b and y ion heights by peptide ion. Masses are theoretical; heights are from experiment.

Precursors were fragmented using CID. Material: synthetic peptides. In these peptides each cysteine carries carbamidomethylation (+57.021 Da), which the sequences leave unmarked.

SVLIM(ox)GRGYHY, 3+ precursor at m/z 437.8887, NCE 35
160.0737 1 y2++
182.0812 2 y1
187.1077 8 b2
270.1161 1 y4++
300.1918 2 b3
319.1401 1 y2
348.1666 1 y5++
413.2758 2 b4
415.7313 1 b8++
450.1951 2 y7++
482.2034 1 y3
497.2629 1 b9++
539.2249 1 y4
560.3112 1 b5
563.2791 100 y9++
612.8134 1 y10++
617.3327 1 b6
695.3260 1 y5
752.3475 1 y6
773.4338 1 b7
830.4553 1 b8
899.3829 1 y7
993.5186 1 b9

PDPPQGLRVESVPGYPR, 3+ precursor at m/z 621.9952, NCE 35
175.1190 1 y1
213.0870 21 b2
246.6319 1 y4++
272.1717 2 y2
295.1583 13 y5++
310.1397 3 b3
344.6925 1 y6++
388.2085 1 y7++
407.1925 2 b4
431.2325 2 b8++
435.2350 1 y3
480.7667 3 b9++
492.2565 4 y4
502.2640 3 y9++
535.2511 6 b5
545.2880 16 b10++
580.3146 8 y10++
589.3093 62 y5
592.2725 5 b6
636.8566 3 y11++
638.3383 29 b12++
665.3673 17 y12++
686.8646 3 b13++
688.3777 5 y6
705.3566 5 b7
715.3754 2 b14++
775.4097 9 y7
777.9230 100 y14++
796.9070 2 b15++
861.4577 2 b8
904.4523 3 y8
960.5261 1 b9
1003.5208 1 y9
1089.5687 1 b10
1159.6218 1 y10
1176.6007 1 b11
1272.7059 1 y11
1275.6692 2 b12

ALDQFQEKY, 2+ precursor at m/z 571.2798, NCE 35
182.0812 37 y1
185.1284 22 b2
284.1423 2 y4++
300.1554 14 b3
310.1761 34 y2
428.2140 17 b4
439.2187 29 y3
479.2193 26 y7++
480.7429 62 b8++
575.2824 2 b5
703.3409 23 b6
714.3457 33 y5
832.3835 43 b7
842.4043 29 y6
957.4312 100 y7
960.4785 62 b8
1070.5153 2 y8

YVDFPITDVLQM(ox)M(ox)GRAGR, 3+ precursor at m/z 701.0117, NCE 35
230.1430 1 y4++
232.1404 1 y2
263.1390 6 b2
303.1775 1 y3
332.1714 1 y6++
378.1660 8 b3
405.6891 1 y7++
459.2786 2 y4
525.2344 4 b4
526.2604 3 y9++
575.7946 3 y10++
622.2871 1 b5
663.3355 2 y6
683.8319 10 y12++
735.3712 1 b6
740.3740 3 y13++
788.9003 54 y14++
810.3709 1 y7
836.4189 1 b7
862.4346 14 y15++
899.9288 1 b15++
919.9480 100 y16++
935.4473 1 b16++
938.4295 2 y8
963.9581 1 b17++
1050.5143 1 b9
1051.5135 1 y9
1163.5983 1 b10

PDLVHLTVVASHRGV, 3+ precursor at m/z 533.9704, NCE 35
166.1080 2 y3++
175.1077 2 y2
213.0870 22 b2
234.6375 12 y4++
278.1535 11 y5++
313.6721 10 y6++
326.1711 18 b3
331.2088 10 y3
338.1949 10 b6++
363.2063 23 y7++
388.7187 28 b7++
412.7405 15 y8++
425.2395 26 b4
438.2529 46 b8++
463.2643 64 y9++
468.2677 44 y4
487.7871 50 b9++
519.8063 66 y10++
523.3057 15 b10++
555.2997 79 y5
562.2984 18 b5
588.3358 100 y11++
626.3369 92 y6
635.3511 13 b12++
637.8701 64 y12++
675.3824 17 b6
694.4120 70 y13++
713.4017 11 b13++
725.4053 50 y7
741.9124 50 b14++
751.9255 87 y14++
776.4301 10 b7
824.4737 14 y8
875.4985 21 b8
925.5214 11 y9
974.5670 7 b9
1038.6055 2 y10
1045.6040 1 b10
1132.6361 1 b11

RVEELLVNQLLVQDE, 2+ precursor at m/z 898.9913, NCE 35
256.1768 1 b2
263.0874 1 y2
385.2194 2 b3
391.1460 26 y3
420.2529 1 b7++
477.2744 1 b8++
490.2144 22 y4
514.2620 6 b4
541.3036 5 b9++
597.8457 20 b10++
603.2985 18 y5
627.3461 18 b5
654.3877 30 b11++
703.9219 16 b12++
716.3825 13 y6
740.4301 35 b6
767.9512 10 b13++
825.4647 10 b14++
839.4985 96 b7
844.4411 9 y7
953.5414 17 b8
958.4840 53 y8
1057.5524 19 y9
1081.6000 25 b9
1170.6365 10 y10
1194.6841 51 b10
1283.7206 3 y11
1307.7682 77 b11
1406.8365 100 b12
1412.7632 2 y12
1534.8951 2 b13
1541.8058 1 y13
1640.8741 1 y14
1649.9221 1 b14

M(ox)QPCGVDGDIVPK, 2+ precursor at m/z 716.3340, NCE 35
244.1656 12 y2
276.1013 19 b2
343.2340 3 y3
372.2003 1 y7++
373.1540 1 b3
450.2453 1 y9++
456.3181 5 y4
530.2606 1 y10++
533.1847 4 b4
571.3450 1 y5
578.7870 32 y11++
590.2061 1 b5
628.3665 8 y6
642.8163 1 y12++
689.2745 8 b6
743.3934 12 y7
804.3015 4 b7
842.4618 4 y8
861.3229 2 b8
899.4833 7 y9
976.3499 4 b9
1059.5139 2 y10
1089.4340 6 b10
1156.5667 100 y11
1188.5023 26 b11
1284.6252 1 y12
1285.5552 1 b12

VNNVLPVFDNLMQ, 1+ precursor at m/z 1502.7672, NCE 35
427.2299 1 b4
505.2439 1 y4
540.3140 1 b5
620.2708 2 y5
637.3668 2 b6
736.4352 6 b7
767.3392 9 y6
866.4077 7 y7
883.5036 5 b8
963.4604 100 y8
998.5306 5 b9
1076.5444 36 y9
1112.5735 5 b10
1175.6129 2 y10
1225.6576 30 b11
1289.6559 8 y11
1356.6980 39 b12
1403.6987 1 y12

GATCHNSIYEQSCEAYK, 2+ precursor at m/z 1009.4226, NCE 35
310.1761 6 y2
381.2133 12 y3
390.1442 1 b4
421.1847 2 b8++
502.7164 1 b9++
510.2558 6 y4
527.2031 15 b5
567.2377 4 b10++
589.2451 2 y9++
631.2670 1 b11++
641.2460 22 b6
645.7872 2 y10++
670.2865 17 y5
674.7830 3 b12++
689.3032 2 y11++
728.2781 11 b7
746.3246 2 y12++
754.7983 1 b13++
757.3185 39 y6
814.8541 13 y13++
819.3196 8 b14++
841.3621 47 b8
854.8381 6 b15++
885.3771 28 y7
894.8694 20 y14++
936.3698 20 b16++
945.3932 63 y15++
980.9118 3 y16++
1014.4197 5 y8
1133.4680 31 b10
1177.4830 100 y9
1261.5266 24 b11
1290.5671 18 y10
1348.5586 7 b12
1377.5991 34 y11
1491.6421 33 y12
1508.5892 9 b13
1628.7009 8 y13
1637.6318 14 b14
1708.6689 17 b15
1871.7323 3 b16
1889.7793 1 y15

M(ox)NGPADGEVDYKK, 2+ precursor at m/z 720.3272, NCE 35
262.0856 11 b2
275.2078 5 y2
319.1071 7 b3
391.2082 1 y6++
416.1598 1 b4
419.7189 1 y7++
438.2711 29 y3
477.2324 1 y8++
487.1969 3 b5
512.7509 1 y9++
553.2980 17 y4
561.2773 7 y10++
589.7880 29 y11++
602.2239 36 b6
646.8095 6 y12++
647.2744 6 b12++
652.3665 17 y5
659.2454 1 b7
781.4091 4 y6
788.2880 4 b8
838.4305 100 y7
887.3564 4 b9
953.4575 23 y8
1002.3833 22 b10
1024.4945 3 y9
1121.5474 33 y10
1165.4467 4 b11
1178.5688 23 y11
1292.6117 2 y12
1293.5416 7 b12

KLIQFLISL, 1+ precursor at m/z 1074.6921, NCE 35
332.2180 1 y3
355.2704 2 b3
445.3021 1 y4
483.3289 1 b4
592.3705 1 y5
630.3973 10 b5
720.4291 2 y6
743.4814 30 b6
833.5131 2 y7
856.5655 100 b7
943.5975 53 b8

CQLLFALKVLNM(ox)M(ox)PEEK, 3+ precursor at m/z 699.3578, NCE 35
276.1554 4 y2
289.0965 18 b2
325.1467 1 y5++
398.6644 1 y6++
402.1806 28 b3
405.1980 1 y3
455.6859 1 y7++
502.2508 8 y4
512.2279 3 y8++
515.2646 10 b4
537.3124 4 b9++
561.7621 2 y9++
593.8545 2 b10++
625.8096 5 y10++
649.2861 4 y5
662.3331 4 b5
682.3516 19 y11++
717.8702 24 y12++
724.3936 1 b12++
733.3702 4 b6
791.4044 84 y13++
796.3215 5 y6
797.9113 2 b13++
846.4377 6 b14++
846.4542 6 b7
847.9464 73 y14++
904.4885 100 y15++
910.3645 12 y7
910.9590 10 b15++
968.5178 4 y16++
974.5492 1 b8
975.4803 3 b16++
1023.4485 5 y8
1073.6176 2 b9
1122.5170 4 y9
1186.7017 1 b10
1250.6119 1 y10
1300.7446 1 b11
1363.6960 1 y11